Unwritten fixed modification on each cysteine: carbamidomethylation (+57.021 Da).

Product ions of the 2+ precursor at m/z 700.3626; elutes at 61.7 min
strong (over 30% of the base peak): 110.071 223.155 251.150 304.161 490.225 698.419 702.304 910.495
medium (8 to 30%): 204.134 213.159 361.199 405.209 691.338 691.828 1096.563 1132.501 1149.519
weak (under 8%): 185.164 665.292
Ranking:
- IVLTRDPDGEER	fairly confident
Modified residues: none
Molecular formula: C58H98N18O22
Calculated mass: 1398.7103 Da
Precursor error: +0.2 ppm
Intensity explained: 50%
Source protein: NADH-quinone oxidoreductase subunit I (nuoI, Q88FH0)
Residues: 50-61
Taxon: Pseudomonas putida
Observed mass: 1398.711 Da
Marked peaks:
y6: 702.304
b6: 698.419
y4: 490.225
y2: 304.161
b8: 910.495
b10: 1096.563
b2: 213.159
a2: 185.164

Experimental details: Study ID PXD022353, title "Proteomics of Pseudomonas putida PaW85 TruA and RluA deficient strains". Sample origin: Pseudomonas putida KT2440. Experimental condition: strain: PaW85 (KT2440 isogenic); material: whole cells; genotype: truA deletion; medium: M9 glucose + casamino acids; time: mid-log phase. Protein digestion was performed with trypsin. Instrument of acquisition: LTQ Orbitrap XL.